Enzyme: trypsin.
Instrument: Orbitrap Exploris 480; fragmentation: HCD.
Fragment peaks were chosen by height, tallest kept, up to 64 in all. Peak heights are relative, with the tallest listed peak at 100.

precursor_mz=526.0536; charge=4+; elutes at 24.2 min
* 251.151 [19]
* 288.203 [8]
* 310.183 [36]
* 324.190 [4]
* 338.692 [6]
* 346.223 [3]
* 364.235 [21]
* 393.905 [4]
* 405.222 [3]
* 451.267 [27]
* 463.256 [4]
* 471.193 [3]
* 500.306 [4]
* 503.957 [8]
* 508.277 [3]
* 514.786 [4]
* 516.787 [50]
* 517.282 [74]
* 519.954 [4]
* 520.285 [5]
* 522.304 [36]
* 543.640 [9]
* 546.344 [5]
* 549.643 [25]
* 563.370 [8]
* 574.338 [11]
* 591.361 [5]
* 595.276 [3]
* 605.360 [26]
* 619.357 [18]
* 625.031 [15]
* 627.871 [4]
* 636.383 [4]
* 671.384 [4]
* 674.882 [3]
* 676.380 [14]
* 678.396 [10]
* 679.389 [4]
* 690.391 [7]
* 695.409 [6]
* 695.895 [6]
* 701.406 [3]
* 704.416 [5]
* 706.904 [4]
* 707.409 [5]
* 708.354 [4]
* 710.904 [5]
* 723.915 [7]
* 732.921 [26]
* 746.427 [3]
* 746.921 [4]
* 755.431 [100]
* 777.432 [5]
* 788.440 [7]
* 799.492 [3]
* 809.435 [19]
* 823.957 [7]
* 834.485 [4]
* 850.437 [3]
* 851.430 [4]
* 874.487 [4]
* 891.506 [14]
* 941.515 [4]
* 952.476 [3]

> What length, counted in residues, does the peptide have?
19 amino acid residues.

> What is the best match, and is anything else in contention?
EVLLHPATRPLPTGPAYLR (prob. 99%)

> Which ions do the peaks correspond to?
y14²⁺ 755.431, y5²⁺ 310.183, y4 522.304, y3 451.267, b11-H2O²⁺ 605.360, b14-H2O²⁺ 732.921, y15³⁺ 549.643, int. LLH 364.235, int. LH 251.151, y5 619.357, y17³⁺ 625.031, y6 676.380, b5-H2O 574.338, y2 288.203, y14³⁺ 503.957, y15²⁺ 823.957, y6²⁺ 338.692, b13-H2O²⁺ 704.416, y13²⁺ M+1 707.409, y7 777.432, y14-NH3²⁺ 746.921, int. PATRPL 636.383, y8 874.487, b3-H2O 324.190, y12²⁺ 671.384, y13²⁺ 706.904, y14-H2O²⁺ 746.427